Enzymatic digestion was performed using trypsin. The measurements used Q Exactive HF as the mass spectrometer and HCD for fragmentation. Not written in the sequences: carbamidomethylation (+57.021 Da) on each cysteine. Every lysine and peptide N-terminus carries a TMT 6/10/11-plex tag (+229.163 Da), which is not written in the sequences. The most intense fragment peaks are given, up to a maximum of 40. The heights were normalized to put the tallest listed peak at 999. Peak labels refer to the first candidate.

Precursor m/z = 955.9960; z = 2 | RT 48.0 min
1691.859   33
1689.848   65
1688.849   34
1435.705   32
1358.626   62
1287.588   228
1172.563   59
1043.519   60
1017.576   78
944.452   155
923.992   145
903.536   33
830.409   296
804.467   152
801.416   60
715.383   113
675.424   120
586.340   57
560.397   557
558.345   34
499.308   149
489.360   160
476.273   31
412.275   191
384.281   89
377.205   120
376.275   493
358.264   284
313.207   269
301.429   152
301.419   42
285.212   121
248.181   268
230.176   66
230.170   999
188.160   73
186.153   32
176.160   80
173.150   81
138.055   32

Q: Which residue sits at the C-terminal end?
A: Lysine, i.e. K.

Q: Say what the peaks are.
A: 376.28 (y1), 489.36 (y2), 560.40 (y3), 675.42 (y4), 804.47 (y5), 903.54 (y6), 1017.58 (y7), 1435.71 (y11), 377.21 (b1), 476.27 (b2), 358.26 (y1-H2O), 412.28 (b2-CH4SO), 499.31 (b3-CH4SO), 586.34 (b4-CH4SO), 715.38 (b5-CH4SO), 830.41 (b6-CH4SO), 944.45 (b7-CH4SO), 1043.52 (b8-CH4SO), 1172.56 (b9-CH4SO), 1287.59 (b10-CH4SO), 1358.63 (b11-CH4SO), 923.99 (p-CH4SO++), 230.17 (intact tag)

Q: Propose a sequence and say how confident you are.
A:
1) M[+15.9949]VSSEDNVEDALK	confident, 99%